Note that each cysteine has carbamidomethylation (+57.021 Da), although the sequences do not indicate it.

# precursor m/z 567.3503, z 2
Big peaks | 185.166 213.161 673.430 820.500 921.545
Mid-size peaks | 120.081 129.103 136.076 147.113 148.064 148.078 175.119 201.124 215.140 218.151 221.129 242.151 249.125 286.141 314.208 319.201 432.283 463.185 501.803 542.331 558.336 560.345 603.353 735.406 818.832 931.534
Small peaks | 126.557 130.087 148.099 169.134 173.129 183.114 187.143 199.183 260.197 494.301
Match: LVTFIQLTAK
Assignment confidence: near certain, 99%
Also possible: none
Mods: none
Chemical formula: C54H92N12O14
Precursor mass error: +0.4 ppm
Matched intensity: 79%
Backbone bonds with an ion: 8 of 9
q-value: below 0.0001
Protein match: Clustered mitochondria protein homolog (clu-1, P34466)
Protein positions: 617-626
Species: Caenorhabditis elegans
Neutral mass: 1132.686 Da
Assigned peaks:
120.08,immonium F
129.10,y_1-18
130.09,y_1-17
147.11,y_1
185.17,a_2
187.14,internal-LT-28
201.12,y_2-17
213.16,b_2
215.14,internal-LT
218.15,y_2
221.13,internal-TF-28
242.15,internal-IQ
249.13,internal-TF
314.21,b_3
319.20,y_3
432.28,y_4
501.80,y_9-18^2
542.33,y_5-18
560.35,y_5
673.43,y_6
820.50,y_7
921.55,y_8

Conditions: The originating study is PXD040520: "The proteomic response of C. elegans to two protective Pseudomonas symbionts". In terms of species, the sample is from Caenorhabditis elegans. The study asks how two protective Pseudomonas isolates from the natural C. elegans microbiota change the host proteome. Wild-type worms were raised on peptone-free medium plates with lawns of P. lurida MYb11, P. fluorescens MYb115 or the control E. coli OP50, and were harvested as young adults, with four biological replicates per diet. Protease: trypsin. Acquisition details: instrument Orbitrap Fusion Lumos, fragmentation HCD.